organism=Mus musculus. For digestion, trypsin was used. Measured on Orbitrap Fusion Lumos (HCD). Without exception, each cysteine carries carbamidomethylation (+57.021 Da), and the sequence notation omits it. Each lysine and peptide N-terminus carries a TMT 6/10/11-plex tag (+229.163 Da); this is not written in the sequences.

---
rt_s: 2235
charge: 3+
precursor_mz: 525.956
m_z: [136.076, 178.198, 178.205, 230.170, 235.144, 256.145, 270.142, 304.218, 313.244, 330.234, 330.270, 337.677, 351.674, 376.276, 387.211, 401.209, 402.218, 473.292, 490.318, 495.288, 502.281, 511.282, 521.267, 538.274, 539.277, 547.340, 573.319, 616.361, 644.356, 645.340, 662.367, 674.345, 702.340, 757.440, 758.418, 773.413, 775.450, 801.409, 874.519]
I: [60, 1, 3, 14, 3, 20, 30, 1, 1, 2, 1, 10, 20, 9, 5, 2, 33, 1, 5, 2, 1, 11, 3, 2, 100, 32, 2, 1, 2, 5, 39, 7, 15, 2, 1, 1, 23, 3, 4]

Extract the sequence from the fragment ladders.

The 3+ precursor ion, m/z 525.956, has neutral mass 1574.846 Da.

The y ions, taken from the C-terminus, build up from water plus a proton (19.018):
y1 376.276: +357.258 = K(+229.16)
y2 490.318: +114.042 = N
y3 547.340: +57.022 = G
y4 662.367: +115.027 = perhaps D
y5 775.450: +113.083 = L/I
y6 874.519: +99.069 = V
From the last y ion to the intact peptide (MH+): 701.33 = an open gap

b series | from N-terminus | start H+ (1.007):
b2 402.218: +401.211 = a gap that fits D + G, after taking off the terminal +229.16 (order open)
b3 539.277: +137.059 = H
b4 702.340: +163.063 = Y
b5 801.409: +99.069 = V

These singly charged ions give only part of the sequence: [401.211 Da]HYVL[115.027 Da]GNK. Each L may be isoleucine.

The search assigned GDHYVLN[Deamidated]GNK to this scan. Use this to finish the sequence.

The gap of 401.211 is [TMT6plex]-GD, calculated 401.211.
The gap of 115.027 is N[Deamidated], calculated 115.027.
Its calculated mass is 1574.846 Da, and the precursor gives 1574.846.

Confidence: almost certain
Peak annotations:
  539.28 b3+
  136.08 imm Y
  662.37 y4+
  402.22 b2+
  547.34 y3+
  270.14 b3++
  775.45 y5+
  351.67 b4++
  702.34 b4+
  230.17 cleaved tag
  511.28 a3+
  376.28 y1+
  674.35 a4+
  490.32 y2+
  645.34 y9++
  874.52 y6+
  801.41 b5+
  521.27 b3-H2O+
  644.36 y4-H2O+
  401.21 b5++
  473.29 y2-NH3+
  773.41 a5+
  758.42 y5-NH3+